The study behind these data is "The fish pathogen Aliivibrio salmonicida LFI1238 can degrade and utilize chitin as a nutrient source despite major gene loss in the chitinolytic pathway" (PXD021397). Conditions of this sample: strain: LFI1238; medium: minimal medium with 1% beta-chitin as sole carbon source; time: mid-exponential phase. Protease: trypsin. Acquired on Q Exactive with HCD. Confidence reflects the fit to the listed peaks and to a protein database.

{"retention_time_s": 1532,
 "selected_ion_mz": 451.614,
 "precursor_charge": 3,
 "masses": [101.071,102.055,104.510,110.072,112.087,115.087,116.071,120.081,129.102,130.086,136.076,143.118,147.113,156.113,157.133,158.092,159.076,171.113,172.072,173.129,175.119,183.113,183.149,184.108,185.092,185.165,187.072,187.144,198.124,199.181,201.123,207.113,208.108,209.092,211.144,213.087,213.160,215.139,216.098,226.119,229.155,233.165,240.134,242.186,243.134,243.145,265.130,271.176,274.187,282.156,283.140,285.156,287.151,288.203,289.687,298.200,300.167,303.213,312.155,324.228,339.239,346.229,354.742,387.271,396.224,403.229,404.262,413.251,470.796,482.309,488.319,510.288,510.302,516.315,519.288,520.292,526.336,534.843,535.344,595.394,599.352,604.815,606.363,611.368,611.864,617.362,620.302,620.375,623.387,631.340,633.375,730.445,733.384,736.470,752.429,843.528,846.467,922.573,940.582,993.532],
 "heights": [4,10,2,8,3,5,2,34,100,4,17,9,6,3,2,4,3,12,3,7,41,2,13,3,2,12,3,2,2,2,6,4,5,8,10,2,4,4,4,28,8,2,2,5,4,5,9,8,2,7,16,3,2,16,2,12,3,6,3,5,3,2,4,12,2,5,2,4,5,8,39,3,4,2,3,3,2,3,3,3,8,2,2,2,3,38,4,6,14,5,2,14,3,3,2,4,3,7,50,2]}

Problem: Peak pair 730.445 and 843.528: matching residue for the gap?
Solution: The peaks are 113.083 apart, matching leucine or isoleucine (L/I) with residue mass 113.084.

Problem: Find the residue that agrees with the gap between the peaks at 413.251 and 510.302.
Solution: It works out to 97.051, which fits proline (P) (residue mass 97.053).

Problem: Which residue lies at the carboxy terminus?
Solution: R (arginine).

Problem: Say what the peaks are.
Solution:
mz,ion
102.055,immonium E
112.087,immonium R-NH3
143.118,a(2)
158.092,y(1)-NH3
171.113,b(2)
175.119,y(1)
198.124,b(4)-H2O++
271.176,y(2)-NH3
285.156,b(3)
288.203,y(2)
300.167,int(GNK)
324.228,int(PIL)
339.239,int(KPI)
387.271,y(3)
396.224,b(4)-NH3
413.251,b(4)
470.796,y(8)++
482.309,a(5)
488.319,y(4)
510.302,b(5)
534.843,y(9)++
535.344,y(9)++ M+1
595.394,a(6)
599.352,y(5)-H2O
606.363,b(6)-NH3
611.368,y(11)-H2O++
611.864,y(11)-NH3++
617.362,y(5)
620.375,y(11)++
623.387,b(6)
730.445,y(6)
736.470,b(7)
843.528,y(7)
922.573,y(8)-H2O
940.582,y(8)

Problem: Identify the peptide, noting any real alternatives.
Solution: IGNKPILETVIR
Conf.: secure, 99%

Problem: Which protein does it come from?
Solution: Nucleotidyl transferase (VSAL_I0167, B6EPC4), residues 147 to 158.

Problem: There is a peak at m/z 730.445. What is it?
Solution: m/z 730.445 corresponds to y(6), i.e. the last 6 residues (LETVIR), charge 1+.

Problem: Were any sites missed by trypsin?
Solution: None.